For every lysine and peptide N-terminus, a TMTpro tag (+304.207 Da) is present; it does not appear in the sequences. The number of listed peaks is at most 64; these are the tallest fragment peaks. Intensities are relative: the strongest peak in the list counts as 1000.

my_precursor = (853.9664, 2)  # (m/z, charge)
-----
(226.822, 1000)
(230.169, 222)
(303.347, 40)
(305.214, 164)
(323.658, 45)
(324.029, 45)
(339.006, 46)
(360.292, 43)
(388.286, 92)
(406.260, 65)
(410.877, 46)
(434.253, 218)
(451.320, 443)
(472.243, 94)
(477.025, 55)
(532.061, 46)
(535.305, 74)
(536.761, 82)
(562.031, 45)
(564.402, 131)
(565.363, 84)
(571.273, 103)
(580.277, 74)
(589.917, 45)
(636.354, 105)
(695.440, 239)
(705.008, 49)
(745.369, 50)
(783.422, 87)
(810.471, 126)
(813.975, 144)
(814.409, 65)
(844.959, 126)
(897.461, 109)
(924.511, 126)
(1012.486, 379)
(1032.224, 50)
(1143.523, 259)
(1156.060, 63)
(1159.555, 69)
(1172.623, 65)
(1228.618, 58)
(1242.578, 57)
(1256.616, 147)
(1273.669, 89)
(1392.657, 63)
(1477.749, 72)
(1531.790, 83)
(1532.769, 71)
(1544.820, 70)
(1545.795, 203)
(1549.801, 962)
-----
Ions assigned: 451.320 (y1); 564.402 (y2); 695.440 (y3); 810.471 (y4); 924.511 (y5); 1172.623 (y7); 1273.669 (y8); 434.253 (b1); 535.305 (b2); 636.354 (b3); 783.422 (b4); 897.461 (b5); 1012.486 (b6); 1143.523 (b7); 1256.616 (b8); 406.260 (a1); 1228.618 (a8); 844.959 (p-H2O^2); 305.214 (tag ion)
Proposed peptides:
1. Q[Deamidated]TTFNDMIK (99%)
Modifications: deamidation on Q1 | Elemental formula: C63[13C]14H125N13[15N]4O23S | Theoretical neutral mass: 1705.9206 Da | Precursor mass error: -1.4 ppm | Precursor neutral mass: 1705.918 Da | Stretches of unproven order: none

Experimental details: Peptides were produced with trypsin as the protease. Which instrument? Orbitrap Fusion Lumos.